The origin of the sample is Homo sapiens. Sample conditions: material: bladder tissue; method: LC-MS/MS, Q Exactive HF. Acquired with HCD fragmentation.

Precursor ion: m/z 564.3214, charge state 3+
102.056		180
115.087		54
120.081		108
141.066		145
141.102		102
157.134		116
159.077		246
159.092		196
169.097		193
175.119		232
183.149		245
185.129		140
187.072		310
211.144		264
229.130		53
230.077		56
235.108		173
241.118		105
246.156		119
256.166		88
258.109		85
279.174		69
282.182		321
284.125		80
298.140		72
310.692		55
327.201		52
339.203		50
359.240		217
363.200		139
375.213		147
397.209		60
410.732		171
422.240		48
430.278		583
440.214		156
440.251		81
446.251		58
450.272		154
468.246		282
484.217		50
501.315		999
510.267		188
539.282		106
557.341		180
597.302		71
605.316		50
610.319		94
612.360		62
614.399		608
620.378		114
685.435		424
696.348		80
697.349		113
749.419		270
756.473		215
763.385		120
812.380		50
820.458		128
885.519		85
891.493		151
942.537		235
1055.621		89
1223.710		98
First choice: GEPLAPALGEAALAALAR (prob. 99%)
Mods: none; Chemical formula: C75H127N21O23; Monoisotopic mass: 1689.9414 Da; Error: +0.6 ppm; Taxon: Homo sapiens; Precursor neutral mass: 1689.942 Da; Stretches of unproven order: G1-E2, P6-A7
Labelled peaks:
102.056		180 <immonium E>
115.087		54 <?>
120.081		108 <?>
141.066		145 <?>
141.102		102 <internal AP-CO>
157.134		116 <internal LA-CO>
159.077		246 <a2>
159.092		196 <?>
169.097		193 <internal AP>
175.119		232 <y1>
183.149		245 <internal PL-CO>
185.129		140 <internal LA>
187.072		310 <b2>
211.144		264 <internal PL>
229.130		53 <y2-NH3>
230.077		56 <?>
235.108		173 <?>
241.118		105 <?>
246.156		119 <y2>
256.166		88 <internal AAL>
258.109		85 <internal GEA>
279.174		69 <?>
282.182		321 <internal PLA>
284.125		80 <b3>
298.140		72 <?>
310.692		55 <?>
327.201		52 <internal AALA>
339.203		50 <internal PALG>
359.240		217 <y3>
363.200		139 <?>
375.213		147 <?>
397.209		60 <b4>
410.732		171 <?>
422.240		48 <?>
430.278		583 <y4>
440.214		156 <?>
440.251		81 <a5>
446.251		58 <?>
450.272		154 <internal PLAPA>
468.246		282 <b5>
484.217		50 <?>
501.315		999 <y5>
510.267		188 <?>
539.282		106 <internal PALGEA>
557.341		180 <?>
597.302		71 <?>
605.316		50 <?>
610.319		94 <?>
612.360		62 <y13^2+>
614.399		608 <y6>
620.378		114 <?>
685.435		424 <y7>
696.348		80 <?>
697.349		113 <?>
749.419		270 <b8>
756.473		215 <y8>
763.385		120 <?>
812.380		50 <?>
820.458		128 <?>
885.519		85 <y9>
891.493		151 <?>
942.537		235 <y10>
1055.621		89 <y11>
1223.710		98 <y13>